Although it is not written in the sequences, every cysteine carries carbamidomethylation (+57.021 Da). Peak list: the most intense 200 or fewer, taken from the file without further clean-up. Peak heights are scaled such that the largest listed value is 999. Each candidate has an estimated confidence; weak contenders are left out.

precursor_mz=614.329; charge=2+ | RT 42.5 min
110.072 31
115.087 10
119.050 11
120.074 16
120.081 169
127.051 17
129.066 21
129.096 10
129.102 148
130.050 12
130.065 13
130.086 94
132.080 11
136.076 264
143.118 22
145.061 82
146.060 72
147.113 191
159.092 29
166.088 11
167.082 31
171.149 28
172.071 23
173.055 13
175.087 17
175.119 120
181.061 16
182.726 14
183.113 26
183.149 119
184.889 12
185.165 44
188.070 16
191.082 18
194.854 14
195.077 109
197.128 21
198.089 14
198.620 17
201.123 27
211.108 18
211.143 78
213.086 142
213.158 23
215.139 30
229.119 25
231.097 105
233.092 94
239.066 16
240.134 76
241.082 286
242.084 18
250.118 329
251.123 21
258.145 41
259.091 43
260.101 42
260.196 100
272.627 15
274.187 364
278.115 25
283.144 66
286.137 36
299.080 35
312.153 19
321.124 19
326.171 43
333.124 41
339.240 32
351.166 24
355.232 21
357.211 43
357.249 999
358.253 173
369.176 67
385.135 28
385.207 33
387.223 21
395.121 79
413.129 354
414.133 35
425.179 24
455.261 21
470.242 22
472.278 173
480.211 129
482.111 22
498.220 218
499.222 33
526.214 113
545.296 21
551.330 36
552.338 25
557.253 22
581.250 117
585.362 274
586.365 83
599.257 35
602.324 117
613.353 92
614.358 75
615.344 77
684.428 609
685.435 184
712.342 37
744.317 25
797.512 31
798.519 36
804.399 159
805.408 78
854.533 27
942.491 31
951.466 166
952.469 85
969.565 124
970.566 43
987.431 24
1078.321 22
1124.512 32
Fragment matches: y3 (357.25); y6 (684.43); b4-H2O (413.13); b2-H2O (241.08); y5 (585.36); y1 (147.11); y6 13C (685.44); y4 (472.28); y3 13C (358.25); y1-H2O (129.10); DP internal (213.09); y9 (969.57); PL-CO internal (183.15); b5-H2O (526.21); a2 (231.10); y2 (260.20); y1-NH3 (130.09); y5 13C (586.37); N[Deamidated]G-CO internal (145.06); PL internal (211.14); IV-CO internal (185.17); LDP internal (326.17); b2 (259.09); y9 13C (970.57); N[Deamidated]GI internal (286.14); b4-H2O 13C (414.13); N[Deamidated]GIV internal (385.21); y3-H2O (339.24); y7 (797.51); LD-CO internal (201.12); y8 (854.53); LD internal (229.12); IV internal (213.16); b2-H2O 13C (242.08); N[Deamidated]G internal (173.06)
Possible peptides:
1. EEN[Deamidated]GIVLDPLK (very strong, 99%)
Mods: deamidation on N3; Elemental formula: C54H90N12O20; Source protein: Ceramide transfer protein (CERT1, Q9Y5P4); Protein's organism: Homo sapiens; Precursor neutral mass: 1226.643 Da; Residues the ladder does not order: none

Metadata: The analysed material came from Homo sapiens. Peptides were fragmented with HCD.